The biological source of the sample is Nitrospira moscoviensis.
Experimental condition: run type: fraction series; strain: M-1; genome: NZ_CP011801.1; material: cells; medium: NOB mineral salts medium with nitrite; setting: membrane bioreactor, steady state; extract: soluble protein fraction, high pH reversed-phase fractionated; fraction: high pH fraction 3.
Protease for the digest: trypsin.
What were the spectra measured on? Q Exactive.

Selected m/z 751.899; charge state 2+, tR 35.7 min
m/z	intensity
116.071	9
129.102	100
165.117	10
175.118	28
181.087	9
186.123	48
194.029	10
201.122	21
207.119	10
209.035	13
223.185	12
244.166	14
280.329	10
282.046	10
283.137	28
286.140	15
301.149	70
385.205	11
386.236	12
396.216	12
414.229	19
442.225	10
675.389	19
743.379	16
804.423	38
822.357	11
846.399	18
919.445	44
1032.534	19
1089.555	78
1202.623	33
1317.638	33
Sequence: GKDIGLDEFQRPK
Probability: 0.99
Theoretical neutral mass: 1501.7889 Da; Bond coverage: 8 of 12; From protein: Putative NiFe hydrogenase small subunit (hupS, A0A088NA13); Protein's organism: Nitrospira moscoviensis; Measured neutral mass: 1501.783 Da; Stretches of unproven order: G1-K2, F9-R11, P12-K13
Marked peaks:
129.10 y1-H2O
186.12 b2
244.17 y2
283.14 b3-H2O
301.15 b3
386.24 a4
396.22 b4-H2O
414.23 b4
675.39 y5
743.38 precursor-NH3++
804.42 y6
919.45 y7
1032.53 y8
1089.56 y9
1202.62 y10
1317.64 y11